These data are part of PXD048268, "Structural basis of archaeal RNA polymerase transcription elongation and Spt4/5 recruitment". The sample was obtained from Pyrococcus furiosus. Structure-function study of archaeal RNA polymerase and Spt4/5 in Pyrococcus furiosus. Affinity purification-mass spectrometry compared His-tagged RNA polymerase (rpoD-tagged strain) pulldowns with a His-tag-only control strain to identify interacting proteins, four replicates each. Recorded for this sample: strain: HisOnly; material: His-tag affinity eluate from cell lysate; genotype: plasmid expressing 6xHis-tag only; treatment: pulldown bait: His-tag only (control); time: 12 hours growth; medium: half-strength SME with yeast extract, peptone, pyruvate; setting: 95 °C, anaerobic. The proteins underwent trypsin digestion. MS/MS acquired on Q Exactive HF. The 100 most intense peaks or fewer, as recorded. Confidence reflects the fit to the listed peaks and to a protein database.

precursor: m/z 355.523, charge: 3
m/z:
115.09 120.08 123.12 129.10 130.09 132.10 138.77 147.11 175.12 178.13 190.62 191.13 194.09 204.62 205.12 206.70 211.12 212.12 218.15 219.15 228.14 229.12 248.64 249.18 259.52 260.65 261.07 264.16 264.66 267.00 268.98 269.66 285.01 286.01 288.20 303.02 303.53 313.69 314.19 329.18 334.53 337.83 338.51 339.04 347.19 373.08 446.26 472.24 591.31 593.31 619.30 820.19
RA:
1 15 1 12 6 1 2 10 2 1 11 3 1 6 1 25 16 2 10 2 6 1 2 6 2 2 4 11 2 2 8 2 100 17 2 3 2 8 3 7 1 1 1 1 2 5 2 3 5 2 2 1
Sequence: ARPM[+15.9949]FVEAK - 0.99
Mods: oxidation on M4; Elemental formula: C47H77N13O13S; Monoisotopic mass: 1063.5485 Da; Matched intensity: 29%; Bonds covered: 6 of 8; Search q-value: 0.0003; Taxon: Pyrococcus furiosus; Order not fixed by the main ion series: A1-R2, P3-M4
Peak assignments: b2-NH3 211.12; imm F 120.08; y1-H2O 129.10; y1 147.11; y2 218.15; y3-H2O 329.18; y1-NH3 130.09; b2 228.14; a5 591.31; b4 472.24; y3 347.19; y2 isotope 219.15; y4 446.26; b2-NH3 isotope 212.12; b5 619.30